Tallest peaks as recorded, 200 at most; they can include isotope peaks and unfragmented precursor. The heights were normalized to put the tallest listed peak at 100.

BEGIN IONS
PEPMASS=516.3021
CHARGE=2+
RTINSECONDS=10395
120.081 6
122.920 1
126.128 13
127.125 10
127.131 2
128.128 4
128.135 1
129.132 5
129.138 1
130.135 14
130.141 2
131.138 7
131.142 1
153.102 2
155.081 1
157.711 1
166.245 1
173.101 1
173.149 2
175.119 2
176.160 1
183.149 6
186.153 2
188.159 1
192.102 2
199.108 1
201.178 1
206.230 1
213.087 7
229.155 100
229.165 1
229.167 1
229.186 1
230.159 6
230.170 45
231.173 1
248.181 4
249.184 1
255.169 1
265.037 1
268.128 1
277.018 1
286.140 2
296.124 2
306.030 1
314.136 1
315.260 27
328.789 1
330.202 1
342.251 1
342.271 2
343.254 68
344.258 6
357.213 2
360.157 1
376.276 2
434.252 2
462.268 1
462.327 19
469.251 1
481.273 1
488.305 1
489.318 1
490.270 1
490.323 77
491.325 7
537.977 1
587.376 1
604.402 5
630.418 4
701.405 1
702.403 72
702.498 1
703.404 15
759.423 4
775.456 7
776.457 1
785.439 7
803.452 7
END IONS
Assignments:
- y2, 229.16
- y3, 330.20
- b1, 343.25
- b2, 490.32
- b3, 587.38
- b4, 702.40
- b5, 803.45
- b5-H2O, 785.44
- a1, 315.26
- a2, 462.33
- a5, 775.46
- int(TP), 199.11
- int(PD), 213.09
- int(PDT-H2O), 296.12
- int(PDT), 314.14
- int(FPD), 360.16
- F immonium, 120.08
- tag ion, 230.17
- tag reporter, 126.13
- tag reporter, 127.13
- tag reporter, 127.13
- tag reporter, 128.13
- tag reporter, 128.14
- tag reporter, 129.13
- tag reporter, 129.14
- tag reporter, 130.14
- tag reporter, 130.14
- tag reporter, 131.14
- tag reporter, 131.14
- tag ion 13C, 231.17
- b1 13C, 344.26
- b2 13C, 491.33
- b4 13C, 703.40
- a5 13C, 776.46
Possible identities:
#1 [TMT6plex]-LFPDTPL	very likely
Monoisotopic mass: 1030.5902 Da | Precursor mass error: -0.5 ppm | Bond coverage: 5 of 6 | Protein match: Interleukin enhancer-binding factor 3 (ILF3, Q12906) | Protein's organism: Homo sapiens | Measured neutral mass: 1030.590 Da | Stretches of unproven order: P6-L7

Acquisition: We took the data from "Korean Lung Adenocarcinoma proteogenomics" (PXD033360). Sample source (organism): Homo sapiens. The proteins underwent trypsin digestion. Fragment spectra were generated by HCD and measured on Q Exactive.